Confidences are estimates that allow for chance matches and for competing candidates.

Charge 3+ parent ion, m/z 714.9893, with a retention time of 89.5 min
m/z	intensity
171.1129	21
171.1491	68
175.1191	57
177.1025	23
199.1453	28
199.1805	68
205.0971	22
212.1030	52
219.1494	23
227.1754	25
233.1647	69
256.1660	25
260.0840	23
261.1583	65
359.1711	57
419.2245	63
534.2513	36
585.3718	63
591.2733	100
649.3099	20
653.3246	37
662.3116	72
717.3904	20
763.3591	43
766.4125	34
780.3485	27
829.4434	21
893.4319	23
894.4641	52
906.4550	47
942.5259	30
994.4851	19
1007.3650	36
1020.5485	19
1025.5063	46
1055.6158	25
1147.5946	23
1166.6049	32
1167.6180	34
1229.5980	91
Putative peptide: IIPNFMC(+57.02)QGGDFTAGN(+0.98)GTGGK
How sure: 0.90
Formula: C91H139N25O31S2 | Monoisotopic mass: 2141.9510 Da | Precursor error: -2.3 ppm | Measured neutral mass: 2141.946 Da | Stretches of unproven order: P3-F12, G17-T18, G19-K21
Peak identities:
171.1129	21	unknown
171.1491	68	unknown
175.1191	57	unknown
177.1025	23	unknown
199.1453	28	unknown
199.1805	68	a2
205.0971	22	unknown
212.1030	52	unknown
219.1494	23	unknown
227.1754	25	b2
233.1647	69	unknown
256.1660	25	unknown
260.0840	23	unknown
261.1583	65	y3
359.1711	57	int PNF
419.2245	63	y5
534.2513	36	y6
585.3718	63	unknown
591.2733	100	y7
649.3099	20	unknown
653.3246	37	unknown
662.3116	72	y8
717.3904	20	unknown
763.3591	43	y9
766.4125	34	unknown
780.3485	27	unknown
829.4434	21	unknown
893.4319	23	unknown
894.4641	52	unknown
906.4550	47	unknown
942.5259	30	unknown
994.4851	19	unknown
1007.3650	36	unknown
1020.5485	19	unknown
1025.5063	46	unknown
1055.6158	25	unknown
1147.5946	23	unknown
1166.6049	32	unknown
1167.6180	34	unknown
1229.5980	91	unknown

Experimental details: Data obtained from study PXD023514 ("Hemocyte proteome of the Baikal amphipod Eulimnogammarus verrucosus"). Sample conditions: organism: Eulimnogammarus verrucosus; material: hemocytes. Protease for the digest: trypsin. The spectra were recorded on Q Exactive.